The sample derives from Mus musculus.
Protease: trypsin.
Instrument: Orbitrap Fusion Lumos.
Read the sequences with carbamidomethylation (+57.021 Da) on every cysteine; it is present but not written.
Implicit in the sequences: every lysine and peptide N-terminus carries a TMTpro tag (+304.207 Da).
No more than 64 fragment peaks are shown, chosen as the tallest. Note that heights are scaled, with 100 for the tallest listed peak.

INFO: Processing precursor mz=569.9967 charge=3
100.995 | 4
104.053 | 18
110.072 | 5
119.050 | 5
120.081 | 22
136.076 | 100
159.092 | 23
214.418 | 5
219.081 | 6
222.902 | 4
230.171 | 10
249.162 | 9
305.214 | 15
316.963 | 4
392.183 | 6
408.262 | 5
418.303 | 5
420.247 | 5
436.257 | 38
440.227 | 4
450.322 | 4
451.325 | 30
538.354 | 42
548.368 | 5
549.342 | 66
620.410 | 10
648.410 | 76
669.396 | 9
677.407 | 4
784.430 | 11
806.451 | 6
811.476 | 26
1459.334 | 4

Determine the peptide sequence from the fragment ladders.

The precursor's neutral mass is 1706.968 Da, given m/z 569.9967 and charge 3+.

The y-ion series, read from the C-terminus, with a start of 19.018 (water plus a proton):
y1 451.325: +432.307 = K(+304.21)
y2 538.354: +87.029 = S
y3 669.396: +131.042 = M
y4 784.430: +115.034 = D
The last y ion falls 923.55 short of MH+, which corresponds to an open gap

The b-ion series, read from the N-terminus, with a start of 1.007 (one proton):
b1 436.257: +435.250 = M with the terminal +304.21
b2 549.342: +113.085 = L/I
b3 648.410: +99.068 = V
b4 811.476: +163.066 = Y

b 811.476 plus y 784.430 differs from the neutral mass plus two protons by 113.08 = L/I

Matched to MLVYLDMSK, 1706.960 Da calc. Note that the steps do not separate L from I.

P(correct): 0.99
Annotation: 136.076 immonium Y, 648.410 b3+, 549.342 b2+, 538.354 y2+, 436.257 b1+, 451.325 y1+, 811.476 b4+, 104.053 immonium M, 305.214 cleaved tag, 784.430 y4+, 620.410 a3+, 669.396 y3+, 219.081 int MS, 392.183 int YLD, 408.262 a1+